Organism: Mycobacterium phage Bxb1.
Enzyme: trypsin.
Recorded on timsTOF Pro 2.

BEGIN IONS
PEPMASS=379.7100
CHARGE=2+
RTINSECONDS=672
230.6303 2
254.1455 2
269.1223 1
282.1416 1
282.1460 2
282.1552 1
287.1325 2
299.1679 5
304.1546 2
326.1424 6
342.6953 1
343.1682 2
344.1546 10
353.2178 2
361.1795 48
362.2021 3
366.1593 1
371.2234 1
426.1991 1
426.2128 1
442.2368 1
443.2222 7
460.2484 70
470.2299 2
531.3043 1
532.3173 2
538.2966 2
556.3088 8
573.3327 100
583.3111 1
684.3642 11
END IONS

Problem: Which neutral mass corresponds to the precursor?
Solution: By the relation M = (m/z − 1.00728) × 2, M is 757.405 Da.

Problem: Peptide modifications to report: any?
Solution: Modifications to report: none.

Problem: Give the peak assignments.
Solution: 230.6303 y4++; 282.1460 b3-NH3; 287.1325 y2-NH3; 299.1679 b3; 304.1546 y2; 343.1682 y3-H2O; 344.1546 y3-NH3; 361.1795 y3; 442.2368 y4-H2O; 443.2222 y4-NH3; 460.2484 y4; 556.3088 y5-NH3; 573.3327 y5; 684.3642 y6-NH3

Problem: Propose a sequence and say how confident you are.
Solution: GQLVGER, very high